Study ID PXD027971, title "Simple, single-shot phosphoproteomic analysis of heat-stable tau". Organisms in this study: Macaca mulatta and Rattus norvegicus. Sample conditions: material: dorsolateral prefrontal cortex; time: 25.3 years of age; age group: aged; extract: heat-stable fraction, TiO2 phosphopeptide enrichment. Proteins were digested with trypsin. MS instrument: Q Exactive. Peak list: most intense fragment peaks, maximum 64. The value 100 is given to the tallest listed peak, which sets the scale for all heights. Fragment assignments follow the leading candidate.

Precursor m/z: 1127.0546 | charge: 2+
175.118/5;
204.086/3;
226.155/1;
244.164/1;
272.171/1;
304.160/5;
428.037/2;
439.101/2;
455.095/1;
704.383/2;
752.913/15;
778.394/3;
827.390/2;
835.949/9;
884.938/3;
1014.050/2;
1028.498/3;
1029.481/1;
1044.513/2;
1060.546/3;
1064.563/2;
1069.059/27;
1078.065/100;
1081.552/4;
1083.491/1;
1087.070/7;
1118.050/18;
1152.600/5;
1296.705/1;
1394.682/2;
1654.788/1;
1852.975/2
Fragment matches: y1 at 175.118, y2 at 304.160, y10 at 1081.552, y11 at 1152.600, y13^2 at 704.383, y14^2 at 752.913, y16^2 at 884.938, y15-NH3 at 1654.788, y16-H3PO4^2 at 835.949, b10-H2O at 1083.491, p-H3PO4^2 at 1078.065, p-H2O^2 at 1118.050
Top hit: ENAVAPS[Phospho]PVRAPAPSPAKEER - 90%
PTMs: phosphorylation on S7
Calculated monoisotopic mass: 2252.0951 Da
Error: -0.2 ppm